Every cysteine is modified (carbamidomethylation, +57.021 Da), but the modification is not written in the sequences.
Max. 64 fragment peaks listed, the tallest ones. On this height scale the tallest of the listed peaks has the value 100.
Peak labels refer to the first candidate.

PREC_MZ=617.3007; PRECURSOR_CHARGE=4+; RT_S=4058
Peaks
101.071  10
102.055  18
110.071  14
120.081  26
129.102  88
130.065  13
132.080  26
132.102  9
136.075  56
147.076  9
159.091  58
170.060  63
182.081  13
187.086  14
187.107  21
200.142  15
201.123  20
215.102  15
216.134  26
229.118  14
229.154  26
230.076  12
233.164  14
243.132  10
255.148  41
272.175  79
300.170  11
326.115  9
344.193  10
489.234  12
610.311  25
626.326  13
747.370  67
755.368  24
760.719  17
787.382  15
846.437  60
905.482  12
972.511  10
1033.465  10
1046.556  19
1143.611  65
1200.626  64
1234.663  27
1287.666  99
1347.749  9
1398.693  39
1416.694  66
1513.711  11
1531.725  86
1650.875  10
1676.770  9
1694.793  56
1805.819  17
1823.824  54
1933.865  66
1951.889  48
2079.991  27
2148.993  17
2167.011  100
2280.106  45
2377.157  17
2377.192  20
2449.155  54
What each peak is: 101.07 immonium Q; 102.06 immonium E; 110.07 immonium H; 120.08 immonium F; 136.08 immonium Y; 159.09 immonium W; 201.12 int(IS); 216.13 int(SK); 272.18 a2; 300.17 b2; 326.12 y2; 344.19 int(SKQ); 610.31 y4; 626.33 b5-NH3; 747.37 y5; 755.37 b6-NH3; 846.44 y6; 1033.47 b8-NH3; 1046.56 y8; 1143.61 y9; 1200.63 y10; 1287.67 y11; 1398.69 y12-H2O; 1416.69 y12; 1513.71 y13-H2O; 1531.73 y13; 1676.77 y14-H2O; 1694.79 y14; 1805.82 y15-H2O; 1823.82 y15; 1933.87 y16-H2O; 1951.89 y16; 2079.99 y17; 2148.99 y18-H2O; 2167.01 y18; 2280.11 y19
Candidates:
1) WISKQEYDESGPSIVHRKCF	99%
Modified residues: only the fixed ones; Backbone bonds with an ion: 16 of 19; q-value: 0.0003; Residues the ladder does not order: S13-I14, R17-K18, C19-F20

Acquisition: The material is from Mus musculus. Data were acquired on peptides that had not been treated with a protease. Recorded on Q Exactive.